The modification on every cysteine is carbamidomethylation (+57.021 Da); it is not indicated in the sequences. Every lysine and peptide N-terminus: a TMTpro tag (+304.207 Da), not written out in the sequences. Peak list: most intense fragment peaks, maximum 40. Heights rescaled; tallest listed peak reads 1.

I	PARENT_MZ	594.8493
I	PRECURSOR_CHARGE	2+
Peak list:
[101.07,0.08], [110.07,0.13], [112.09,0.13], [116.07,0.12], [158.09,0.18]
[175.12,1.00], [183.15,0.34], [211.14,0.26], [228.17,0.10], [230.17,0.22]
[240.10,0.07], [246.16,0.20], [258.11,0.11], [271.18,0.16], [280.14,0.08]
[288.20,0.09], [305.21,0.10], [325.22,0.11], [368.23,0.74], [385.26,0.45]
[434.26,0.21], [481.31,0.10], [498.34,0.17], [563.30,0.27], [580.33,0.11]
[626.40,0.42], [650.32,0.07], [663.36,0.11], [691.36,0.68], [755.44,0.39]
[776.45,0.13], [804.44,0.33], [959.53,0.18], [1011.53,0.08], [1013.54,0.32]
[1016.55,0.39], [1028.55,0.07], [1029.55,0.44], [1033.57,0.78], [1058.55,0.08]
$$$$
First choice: EEQLPLR
Assignment confidence: 0.99
Modified residues: only the fixed ones
Precursor mass error: +0.5 ppm
Explained intensity: 65%
Residues whose order the peaks leave open: none
Peak identities: {"175.12": "y1", "368.23": "y3-NH3", "691.36": "b3", "385.26": "y3", "626.40": "y5", "755.44": "y6", "183.15": "int(LP-CO)", "804.44": "b4", "563.30": "b2", "211.14": "int(LP)", "434.26": "b1", "158.09": "y1-NH3", "498.34": "y4", "271.18": "y2-NH3", "112.09": "immonium R-NH3", "776.45": "a4", "258.11": "int(EQ)", "663.36": "a3", "481.31": "y4-NH3", "305.21": "tag ion", "288.20": "y2", "101.07": "immonium Q", "240.10": "int(EQ-H2O)"}

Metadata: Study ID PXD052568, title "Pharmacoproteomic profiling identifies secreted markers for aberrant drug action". This sample is of Homo sapiens origin. Conditions of this sample: strain: HepaRG. The peptides result from digestion with trypsin.